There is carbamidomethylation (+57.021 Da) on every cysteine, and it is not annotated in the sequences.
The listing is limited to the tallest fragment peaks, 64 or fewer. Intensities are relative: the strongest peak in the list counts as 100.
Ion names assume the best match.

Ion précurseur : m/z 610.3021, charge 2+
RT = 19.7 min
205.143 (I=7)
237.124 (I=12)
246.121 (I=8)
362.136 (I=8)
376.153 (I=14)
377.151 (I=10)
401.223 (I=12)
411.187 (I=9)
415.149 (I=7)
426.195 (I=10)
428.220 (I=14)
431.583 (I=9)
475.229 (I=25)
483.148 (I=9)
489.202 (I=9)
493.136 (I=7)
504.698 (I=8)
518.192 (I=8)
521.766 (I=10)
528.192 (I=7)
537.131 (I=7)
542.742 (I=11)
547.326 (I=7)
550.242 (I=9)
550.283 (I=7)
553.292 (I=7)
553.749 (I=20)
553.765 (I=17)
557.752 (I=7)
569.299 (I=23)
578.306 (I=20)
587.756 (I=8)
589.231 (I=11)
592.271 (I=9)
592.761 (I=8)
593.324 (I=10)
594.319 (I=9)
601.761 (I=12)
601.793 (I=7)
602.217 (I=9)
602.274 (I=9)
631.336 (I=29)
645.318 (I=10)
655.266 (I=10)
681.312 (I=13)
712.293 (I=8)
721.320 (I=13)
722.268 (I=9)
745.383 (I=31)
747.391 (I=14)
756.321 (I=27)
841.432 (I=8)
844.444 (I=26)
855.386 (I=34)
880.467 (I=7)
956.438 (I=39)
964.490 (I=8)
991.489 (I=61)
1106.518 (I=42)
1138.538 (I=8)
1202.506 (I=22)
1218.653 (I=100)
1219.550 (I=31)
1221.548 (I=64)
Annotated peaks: {"631.336": "y6", "745.383": "y7 +N", "844.444": "y8 +V", "991.489": "y9 +M(+15.99)", "1106.518": "y10 +D", "553.765": "y10++", "376.153": "b3 +IDM(+15.99)", "475.229": "b4 +V", "578.306": "precursor-CH4SO++", "601.793": "precursor-NH3++", "362.136": "internal-DM(+15.99)V"}
Putative IDs: {"IDM(+15.99)VNDQLAGK": 0.99}
Modified residues: oxidation on M3
Monoisotopic mass: 1218.5914 Da
Mass error: -1.5 ppm
Backbone bonds with an ion: 5 of 10
From protein: Outer membrane protein assembly factor BamD (bamD, Q9A6U9)
Protein positions: 166-176
Precursor neutral mass: 1218.590 Da
Probably mixed in: TYTVTDDSYR (2+), giving y5 655.266, b6 681.312, y6 756.321, y7 855.386, y8 956.438

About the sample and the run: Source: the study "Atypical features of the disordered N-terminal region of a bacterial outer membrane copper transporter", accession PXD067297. Sampled organism(s): Caulobacter vibrioides NA1000. Recorded for this sample: strain: NA1000; medium: PYE. Digestion protease: trypsin. Data acquired on timsTOF Pro.